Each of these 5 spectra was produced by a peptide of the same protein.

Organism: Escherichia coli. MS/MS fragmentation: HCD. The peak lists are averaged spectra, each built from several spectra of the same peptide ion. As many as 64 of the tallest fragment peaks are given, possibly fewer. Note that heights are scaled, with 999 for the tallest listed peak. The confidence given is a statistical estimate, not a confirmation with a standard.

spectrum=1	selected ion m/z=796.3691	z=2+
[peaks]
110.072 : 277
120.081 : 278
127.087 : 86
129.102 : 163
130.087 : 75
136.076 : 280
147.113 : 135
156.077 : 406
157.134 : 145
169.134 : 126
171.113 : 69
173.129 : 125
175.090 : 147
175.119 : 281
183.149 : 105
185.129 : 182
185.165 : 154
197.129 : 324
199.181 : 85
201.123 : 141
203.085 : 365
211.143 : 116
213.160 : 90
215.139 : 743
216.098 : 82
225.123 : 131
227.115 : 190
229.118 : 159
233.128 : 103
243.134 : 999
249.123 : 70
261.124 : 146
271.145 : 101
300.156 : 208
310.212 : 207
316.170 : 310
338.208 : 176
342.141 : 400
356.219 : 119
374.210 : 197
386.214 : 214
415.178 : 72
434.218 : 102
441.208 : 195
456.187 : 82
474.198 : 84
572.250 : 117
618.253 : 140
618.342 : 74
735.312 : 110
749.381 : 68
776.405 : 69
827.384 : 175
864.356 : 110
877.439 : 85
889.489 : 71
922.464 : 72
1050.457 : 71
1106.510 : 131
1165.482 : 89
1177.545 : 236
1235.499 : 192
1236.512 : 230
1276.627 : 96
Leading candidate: ELIADSVEYMVN(deam)AH (prob. 99%)
Assigned peaks:
y1 156.077
y2 227.115
y3 342.141
y4 441.208
y5 572.250
y6 735.312
y7 864.356
y9 1050.457
y10 1165.482
y11 1236.512
b2 243.134
b3 356.219
b2-H2O 225.123
b3-H2O 338.208
a2 215.139
internal IA-CO 157.134
internal IA 185.129
internal VE-CO 201.123
internal VE 229.118
internal IAD 300.156
H immonium 110.072
Y immonium 136.076

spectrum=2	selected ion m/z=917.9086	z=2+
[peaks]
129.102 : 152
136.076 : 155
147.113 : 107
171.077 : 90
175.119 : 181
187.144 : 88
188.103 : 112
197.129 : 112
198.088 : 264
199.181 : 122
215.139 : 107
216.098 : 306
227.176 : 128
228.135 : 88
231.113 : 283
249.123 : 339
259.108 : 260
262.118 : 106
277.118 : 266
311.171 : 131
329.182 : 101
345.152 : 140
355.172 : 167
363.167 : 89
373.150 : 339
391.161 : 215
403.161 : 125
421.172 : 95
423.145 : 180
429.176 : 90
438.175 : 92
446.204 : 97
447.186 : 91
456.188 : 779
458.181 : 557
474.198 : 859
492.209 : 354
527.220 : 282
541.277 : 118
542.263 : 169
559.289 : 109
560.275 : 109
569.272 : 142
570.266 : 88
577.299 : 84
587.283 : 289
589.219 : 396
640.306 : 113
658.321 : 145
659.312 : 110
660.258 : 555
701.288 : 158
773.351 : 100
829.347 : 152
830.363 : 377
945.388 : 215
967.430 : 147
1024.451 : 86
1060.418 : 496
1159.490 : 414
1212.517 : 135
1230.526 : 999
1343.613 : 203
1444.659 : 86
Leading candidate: EFNTIAVDDGIAMGHGGM (prob. 99%)
Assigned peaks:
y5 458.181
y6 589.219
y7 660.258
y8 773.351
y9 830.363
y10 945.388
y11 1060.418
y12 1159.490
y13 1230.526
y14 1343.613
y15 1444.659
b2 277.118
b3 391.161
b4 492.209
y13-H2O 1212.517
b2-H2O 259.108
b3-H2O 373.150
b4-H2O 474.198
b5-H2O 587.283
b6-H2O 658.321
b6-NH3 659.312
a2 249.123
a3 363.167
internal TI-CO 187.144
internal NT-CO 188.103
internal TI-H2O 197.129
internal NT-H2O 198.088
internal TI 215.139
internal NT 216.098
internal FN 262.118
internal NTI-H2O 311.171
internal NTI 329.182

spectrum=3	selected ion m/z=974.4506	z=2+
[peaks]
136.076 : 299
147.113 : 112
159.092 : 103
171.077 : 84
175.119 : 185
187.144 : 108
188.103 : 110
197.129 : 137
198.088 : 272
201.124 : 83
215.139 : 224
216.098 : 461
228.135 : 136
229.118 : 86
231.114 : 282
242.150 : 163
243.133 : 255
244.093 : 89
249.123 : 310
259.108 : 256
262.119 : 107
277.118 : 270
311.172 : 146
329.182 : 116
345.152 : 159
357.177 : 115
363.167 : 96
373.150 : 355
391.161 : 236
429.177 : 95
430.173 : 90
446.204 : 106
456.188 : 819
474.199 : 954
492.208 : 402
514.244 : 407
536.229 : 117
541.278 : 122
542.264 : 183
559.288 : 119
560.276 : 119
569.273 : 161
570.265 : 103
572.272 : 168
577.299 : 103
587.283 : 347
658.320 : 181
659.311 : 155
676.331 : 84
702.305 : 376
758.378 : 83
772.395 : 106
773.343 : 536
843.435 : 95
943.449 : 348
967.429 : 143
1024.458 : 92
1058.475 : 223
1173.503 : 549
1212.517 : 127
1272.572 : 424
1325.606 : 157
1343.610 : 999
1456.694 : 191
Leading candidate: EFNTIAVDDGIAMGHGGML (prob. 99%)
Assigned peaks:
y5 514.244
y7 702.305
y8 773.343
y10 943.449
y11 1058.475
y12 1173.503
y13 1272.572
y14 1343.610
y15 1456.694
b2 277.118
b3 391.161
b4 492.208
b6 676.331
y14-H2O 1325.606
b2-H2O 259.108
b3-H2O 373.150
b4-H2O 474.199
b5-H2O 587.283
b6-H2O 658.320
b7-NH3 758.378
a2 249.123
a3 363.167
internal TI-CO 187.144
internal NT-CO 188.103
internal TI-H2O 197.129
internal NT-H2O 198.088
internal TI 215.139
internal NT 216.098
internal GIA 242.150
internal FN 262.119
internal NTI-H2O 311.172
internal NTI 329.182
internal DGIA 357.177

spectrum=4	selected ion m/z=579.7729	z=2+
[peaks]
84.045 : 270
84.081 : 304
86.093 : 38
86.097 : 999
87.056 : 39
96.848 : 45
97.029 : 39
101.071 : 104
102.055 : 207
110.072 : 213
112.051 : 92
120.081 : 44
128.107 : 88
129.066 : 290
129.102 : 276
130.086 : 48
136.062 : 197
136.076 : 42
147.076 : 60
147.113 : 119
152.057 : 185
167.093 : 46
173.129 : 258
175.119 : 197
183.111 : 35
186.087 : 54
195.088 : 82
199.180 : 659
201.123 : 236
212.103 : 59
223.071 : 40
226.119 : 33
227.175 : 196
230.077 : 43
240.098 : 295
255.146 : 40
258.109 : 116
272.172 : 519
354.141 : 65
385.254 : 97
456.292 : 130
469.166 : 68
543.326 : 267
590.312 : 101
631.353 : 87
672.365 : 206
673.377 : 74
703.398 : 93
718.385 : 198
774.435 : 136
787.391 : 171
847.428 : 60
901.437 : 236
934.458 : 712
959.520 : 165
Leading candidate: EQNDESALPR (prob. 99%)
Assigned peaks:
y1 175.119
y2 272.172
y3 385.254
y4 456.292
y5 543.326
y6 672.365
y7 787.391
y8 901.437
b2 258.109
y2-NH3 255.146
b2-H2O 240.098
b3-H2O 354.141
b4-H2O 469.166
a1 102.055
E-H2O immonium 84.045
L/I immonium 86.097
N immonium 87.056
Q immonium 101.071
y6 isotope 673.377

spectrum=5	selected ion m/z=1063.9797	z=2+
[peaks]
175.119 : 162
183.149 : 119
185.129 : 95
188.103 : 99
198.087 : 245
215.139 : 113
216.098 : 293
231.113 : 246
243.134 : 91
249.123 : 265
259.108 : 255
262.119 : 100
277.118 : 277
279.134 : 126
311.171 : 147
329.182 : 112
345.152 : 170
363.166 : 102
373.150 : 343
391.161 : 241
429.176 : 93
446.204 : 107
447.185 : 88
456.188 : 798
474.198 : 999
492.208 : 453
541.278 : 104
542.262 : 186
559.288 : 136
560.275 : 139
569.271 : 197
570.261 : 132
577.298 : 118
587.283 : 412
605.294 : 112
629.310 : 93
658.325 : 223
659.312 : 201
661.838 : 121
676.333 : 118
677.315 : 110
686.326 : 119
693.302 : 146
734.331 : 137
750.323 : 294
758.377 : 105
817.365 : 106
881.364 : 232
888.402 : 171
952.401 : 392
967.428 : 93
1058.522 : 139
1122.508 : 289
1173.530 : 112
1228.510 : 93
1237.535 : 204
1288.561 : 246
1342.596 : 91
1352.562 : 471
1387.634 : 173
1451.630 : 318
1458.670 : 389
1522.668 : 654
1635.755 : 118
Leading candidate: EFNTIAVDDGIAMGHGGM(ox)LY (prob. 85%) or EFNTIAVDDGIAM(ox)GHGGMLY (prob. 15%)
Assigned peaks, taking the likeliest candidate:
y6 693.302
y7 750.323
y8 881.364
y9 952.401
y11 1122.508
y12 1237.535
y13 1352.562
y14 1451.630
y15 1522.668
y16 1635.755
b2 277.118
b3 391.161
b4 492.208
b5 605.294
b6 676.333
y6-CH4SO 629.310
y7-CH4SO 686.326
y8-CH4SO 817.365
y9-CH4SO 888.402
y11-CH4SO 1058.522
y12-CH4SO 1173.530
y13-CH4SO 1288.561
y14-CH4SO 1387.634
y15-CH4SO 1458.670
b2-H2O 259.108
b3-H2O 373.150
b4-H2O 474.198
b5-H2O 587.283
b6-H2O 658.325
b7-NH3 758.377
a2 249.123
a3 363.166
a5 577.298
internal IA 185.129
internal NT-CO 188.103
internal NT-H2O 198.087
internal TI 215.139
internal NT 216.098
internal FN 262.119
internal NTI-H2O 311.171
internal NTI 329.182

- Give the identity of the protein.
  Dihydroxy-acid dehydratase (ilvD, P05791).

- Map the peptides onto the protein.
  EFNTIAVDDGIAMGHGGM (73-90), EFNTIAVDDGIAMGHGGML (73-91), EFNTIAVDDGIAMGHGGMLY (73-92), ELIADSVEYMVNAH (98-111), EQNDESALPR (248-257).

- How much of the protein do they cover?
  7% of the sequence (44 out of 616 residues).